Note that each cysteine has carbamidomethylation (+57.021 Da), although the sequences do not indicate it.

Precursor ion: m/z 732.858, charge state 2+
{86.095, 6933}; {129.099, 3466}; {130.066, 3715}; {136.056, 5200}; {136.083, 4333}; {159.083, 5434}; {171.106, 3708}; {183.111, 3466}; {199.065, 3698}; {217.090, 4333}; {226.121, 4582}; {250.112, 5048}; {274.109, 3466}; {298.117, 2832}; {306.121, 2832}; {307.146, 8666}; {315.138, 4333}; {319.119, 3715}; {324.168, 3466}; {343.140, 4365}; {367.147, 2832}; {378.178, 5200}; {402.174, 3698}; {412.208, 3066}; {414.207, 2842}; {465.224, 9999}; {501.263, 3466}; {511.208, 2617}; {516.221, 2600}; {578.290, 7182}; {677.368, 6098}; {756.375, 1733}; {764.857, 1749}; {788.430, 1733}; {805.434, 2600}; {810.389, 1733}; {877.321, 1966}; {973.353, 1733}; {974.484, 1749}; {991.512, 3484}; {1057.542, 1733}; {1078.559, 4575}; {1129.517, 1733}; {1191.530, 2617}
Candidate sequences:
1) LGSESWQVLSACK 99%
Calculated monoisotopic mass: 1463.7079 Da
Bond coverage: 8 of 12
Order not shown by the fragments: L1-E4, C12-K13
Annotation: imm(L/I) at 86.095, y2 at 307.146, y3 at 378.178, y4 at 465.224, y5 at 578.290, y6 at 677.368, y7 at 805.434, y8-NH3 at 974.484, y8 at 991.512, y9 at 1078.559

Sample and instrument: Material from Klebsiella pneumoniae was analysed. Sample details: extract: phosphopeptide enrichment. Enzyme: trypsin. Instrument: TripleTOF 5600.